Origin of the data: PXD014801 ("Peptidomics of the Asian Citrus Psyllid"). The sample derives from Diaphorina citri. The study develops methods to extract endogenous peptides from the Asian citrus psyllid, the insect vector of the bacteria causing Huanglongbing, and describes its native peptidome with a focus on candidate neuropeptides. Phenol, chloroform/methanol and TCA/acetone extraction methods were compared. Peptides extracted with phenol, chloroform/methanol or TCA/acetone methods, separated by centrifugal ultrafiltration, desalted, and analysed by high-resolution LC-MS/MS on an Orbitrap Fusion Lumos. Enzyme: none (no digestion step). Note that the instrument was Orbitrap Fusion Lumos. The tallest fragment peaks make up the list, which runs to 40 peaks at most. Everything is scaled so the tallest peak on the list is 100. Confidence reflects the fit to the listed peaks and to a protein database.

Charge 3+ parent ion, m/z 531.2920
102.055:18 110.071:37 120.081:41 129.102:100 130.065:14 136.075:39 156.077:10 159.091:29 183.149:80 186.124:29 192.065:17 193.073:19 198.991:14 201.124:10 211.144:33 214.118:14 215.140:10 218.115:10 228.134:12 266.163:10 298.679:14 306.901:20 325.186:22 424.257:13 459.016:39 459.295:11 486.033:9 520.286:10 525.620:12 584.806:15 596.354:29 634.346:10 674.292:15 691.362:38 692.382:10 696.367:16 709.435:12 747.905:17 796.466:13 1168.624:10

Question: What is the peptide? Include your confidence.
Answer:
1) PLNVEGWSIHKLQA | almost certain

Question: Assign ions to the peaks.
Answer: 218.115 = y2; 459.295 = y4; 596.354 = y5; 298.679 = y5(2+); 709.435 = y6; 796.466 = y7; 520.286 = y9(2+); 1168.624 = y10; 584.806 = y10(2+); 634.346 = y11(2+); 691.362 = y12(2+); 747.905 = y13(2+); 211.144 = b2; 325.186 = b3; 424.257 = b4; 183.149 = a2; 525.620 = parent-NH3(3+); 186.124 = NV-CO internal; 201.124 = SI internal; 214.118 = NV internal; 228.134 = LN internal; 266.163 = HK internal; 102.055 = immonium E; 110.071 = immonium H; 159.091 = immonium W

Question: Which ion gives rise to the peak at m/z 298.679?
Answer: Peak m/z 298.679 -> y5(2+): the last 5 residues (HKLQA), charge 2+.

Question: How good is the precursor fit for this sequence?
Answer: Calculated m/z 531.2912 implies an error of +1.5 ppm.